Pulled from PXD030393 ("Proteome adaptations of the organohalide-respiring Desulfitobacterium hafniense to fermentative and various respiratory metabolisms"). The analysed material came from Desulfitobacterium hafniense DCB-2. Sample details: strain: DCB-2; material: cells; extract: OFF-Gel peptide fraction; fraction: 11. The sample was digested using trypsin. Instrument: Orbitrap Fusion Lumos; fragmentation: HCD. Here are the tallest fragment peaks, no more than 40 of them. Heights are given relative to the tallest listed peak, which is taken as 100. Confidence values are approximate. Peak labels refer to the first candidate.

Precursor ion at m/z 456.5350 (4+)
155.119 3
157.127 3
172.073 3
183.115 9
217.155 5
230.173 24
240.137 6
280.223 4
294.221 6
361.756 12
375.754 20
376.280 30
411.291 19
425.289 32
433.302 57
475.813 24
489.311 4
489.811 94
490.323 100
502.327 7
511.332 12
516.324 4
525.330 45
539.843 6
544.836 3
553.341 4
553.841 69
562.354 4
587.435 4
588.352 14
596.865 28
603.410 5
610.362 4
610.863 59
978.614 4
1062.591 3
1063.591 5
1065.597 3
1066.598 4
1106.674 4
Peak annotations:
mz,ion
172.073,internal-GN
217.155,y2++
230.173,tag ion
294.221,b1++
375.754,b2++
376.280,y1
425.289,b3++
433.302,y2
489.811,b4++
490.323,y3
516.324,b5-H2O++
525.330,b5++
544.836,b6-H2O++
553.841,b6++
587.435,b1
603.410,y4
610.863,b7++
978.614,b4
1106.674,b6
Suggested sequence: [TMT6plex]-K[TMT6plex]YVEAGNLGGK[TMT6plex]
Confidence: almost certain, 99%
Next best: -
Mass error: +10.3 ppm; Matched intensity: 76%; Bond coverage: 10 of 10; Protein: Putative K(+)-stimulated pyrophosphate-energized sodium pump (hppA, B8FXV7); Taxon: Desulfitobacterium hafniense; Residues whose order the peaks leave open: none